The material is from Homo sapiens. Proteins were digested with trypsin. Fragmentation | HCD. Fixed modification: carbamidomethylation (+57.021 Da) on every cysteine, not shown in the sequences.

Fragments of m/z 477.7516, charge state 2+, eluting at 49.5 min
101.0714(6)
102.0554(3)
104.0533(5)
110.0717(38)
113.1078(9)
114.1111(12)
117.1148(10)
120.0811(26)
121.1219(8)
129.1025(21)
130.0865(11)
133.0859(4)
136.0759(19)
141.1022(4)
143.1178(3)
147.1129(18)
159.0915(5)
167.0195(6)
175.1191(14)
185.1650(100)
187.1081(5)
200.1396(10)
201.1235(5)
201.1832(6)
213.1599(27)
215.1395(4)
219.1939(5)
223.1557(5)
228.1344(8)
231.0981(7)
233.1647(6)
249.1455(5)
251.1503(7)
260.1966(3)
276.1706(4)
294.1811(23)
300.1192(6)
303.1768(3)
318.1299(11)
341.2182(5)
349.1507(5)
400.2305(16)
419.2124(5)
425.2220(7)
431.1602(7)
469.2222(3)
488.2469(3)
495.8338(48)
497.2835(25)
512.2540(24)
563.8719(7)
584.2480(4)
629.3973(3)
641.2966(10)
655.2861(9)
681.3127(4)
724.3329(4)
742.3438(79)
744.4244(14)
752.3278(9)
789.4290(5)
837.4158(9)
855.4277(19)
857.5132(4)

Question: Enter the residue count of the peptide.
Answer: The peptide has 8 residues.

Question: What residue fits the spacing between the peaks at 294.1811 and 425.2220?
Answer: Gap 131.0409: methionine (M), residue mass 131.0405.

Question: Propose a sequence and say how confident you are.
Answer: VLTESMFK, probability 99%

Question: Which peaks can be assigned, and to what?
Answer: 147.1129 y1, 294.1811 y2, 425.2220 y3, 512.2540 y4, 641.2966 y5, 742.3438 y6, 855.4277 y7, 213.1599 b2, 129.1025 y1-H2O, 130.0865 y1-NH3, 276.1706 y2-H2O, 724.3329 y6-H2O, 837.4158 y7-H2O, 419.2124 y7-H2O++, 185.1650 a2, 215.1395 internal LT, 231.0981 internal TE, 300.1192 internal TES-H2O, 318.1299 internal TES, 102.0554 imm. E, 104.0533 imm. M, 120.0811 imm. F